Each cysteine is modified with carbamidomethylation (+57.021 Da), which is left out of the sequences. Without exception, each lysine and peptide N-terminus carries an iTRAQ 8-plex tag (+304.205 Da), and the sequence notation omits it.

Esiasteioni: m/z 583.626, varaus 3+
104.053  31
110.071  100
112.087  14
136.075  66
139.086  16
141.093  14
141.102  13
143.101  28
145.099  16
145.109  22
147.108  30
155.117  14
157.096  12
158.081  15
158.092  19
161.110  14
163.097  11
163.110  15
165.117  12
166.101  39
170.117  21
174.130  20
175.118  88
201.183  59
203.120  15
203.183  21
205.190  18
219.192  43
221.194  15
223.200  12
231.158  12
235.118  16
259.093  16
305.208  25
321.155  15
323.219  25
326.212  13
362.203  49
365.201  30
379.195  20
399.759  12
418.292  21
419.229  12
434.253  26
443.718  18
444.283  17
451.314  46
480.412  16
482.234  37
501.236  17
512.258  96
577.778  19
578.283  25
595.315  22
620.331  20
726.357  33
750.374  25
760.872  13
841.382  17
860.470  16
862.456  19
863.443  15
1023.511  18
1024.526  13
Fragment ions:
| m/z | ion |
|---|---|
| 104.053 | immonium M |
| 112.087 | immonium R-NH3 |
| 136.075 | immonium Y |
| 158.092 | y1-NH3 |
| 175.118 | y1 |
| 231.158 | b1++ |
| 321.155 | y2-NH3 |
| 362.203 | b3++ |
| 419.229 | b4++ |
| 482.234 | y4 |
| 512.258 | b6++ |
| 577.778 | b7++ |
| 578.283 | y5-NH3 |
| 595.315 | y5 |
| 726.357 | y6 |
| 841.382 | y7 |
| 1023.511 | b6 |
Top hit: RFDNADMIGSYR - 0.99
Mods: only the fixed ones; Elemental formula: C68[13C]7H117N22[15N]O23S; Matched intensity: 36%; Backbone bonds with an ion: 8 of 11; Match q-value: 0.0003; From protein: Caspase-a (A0A2D0VKA1); Position in protein: 368-379; Measured neutral mass: 1747.856 Da

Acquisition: The peptides result from digestion with trypsin. Which instrument? Q Exactive.